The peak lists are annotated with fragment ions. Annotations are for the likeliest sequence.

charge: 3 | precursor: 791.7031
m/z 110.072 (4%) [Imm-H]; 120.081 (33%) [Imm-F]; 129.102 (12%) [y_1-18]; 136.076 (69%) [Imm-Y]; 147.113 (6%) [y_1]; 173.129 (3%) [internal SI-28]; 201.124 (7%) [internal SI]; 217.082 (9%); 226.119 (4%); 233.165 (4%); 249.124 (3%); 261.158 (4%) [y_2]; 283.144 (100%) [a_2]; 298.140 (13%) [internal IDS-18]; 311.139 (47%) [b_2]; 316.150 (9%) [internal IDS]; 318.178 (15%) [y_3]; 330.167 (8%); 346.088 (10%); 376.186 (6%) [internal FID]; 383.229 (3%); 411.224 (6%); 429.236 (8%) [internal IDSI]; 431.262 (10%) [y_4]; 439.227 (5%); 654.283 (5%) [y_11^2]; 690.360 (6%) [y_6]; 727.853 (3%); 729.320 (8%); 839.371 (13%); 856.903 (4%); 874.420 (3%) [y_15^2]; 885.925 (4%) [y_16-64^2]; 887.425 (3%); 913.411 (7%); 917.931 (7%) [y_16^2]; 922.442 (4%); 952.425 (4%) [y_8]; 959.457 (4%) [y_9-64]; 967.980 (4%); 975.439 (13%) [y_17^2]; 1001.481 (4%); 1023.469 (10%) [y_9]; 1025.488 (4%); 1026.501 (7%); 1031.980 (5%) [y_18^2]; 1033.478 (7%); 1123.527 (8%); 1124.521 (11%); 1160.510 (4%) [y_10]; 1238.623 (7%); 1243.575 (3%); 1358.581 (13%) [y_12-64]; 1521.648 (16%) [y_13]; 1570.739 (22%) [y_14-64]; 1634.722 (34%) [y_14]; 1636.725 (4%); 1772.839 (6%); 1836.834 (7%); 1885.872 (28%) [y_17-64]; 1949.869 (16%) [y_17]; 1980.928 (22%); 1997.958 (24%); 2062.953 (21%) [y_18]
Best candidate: YFIDSIIVDM[Oxidation]HAM[Oxidation]DC[Carbamidomethyl]VLGNK
Posterior probability: 99%
Close rivals: none found
Modifications: oxidation on M10, oxidation on M13 and carbamidomethylation on C15
Theoretical neutral mass: 2372.0851 Da
Error: +1.0 ppm
Share of listed intensity explained: 73%
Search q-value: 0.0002
Protein: PFTAIRE-interacting factor 1B (Pif1B, Q8WTI7)
Protein's organism: Drosophila melanogaster
Order not fixed by the main ion series: Y1-F2, V8-D9, M13-D14, C15-V16

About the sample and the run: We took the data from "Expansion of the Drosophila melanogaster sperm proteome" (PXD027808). The material is from Drosophila melanogaster. Sample conditions: strain: w1118; material: sperm from seminal vesicles; time: 7 days old; medium: cornmeal medium. The protein sample was treated with trypsin for digestion. The peptides were measured on Q Exactive.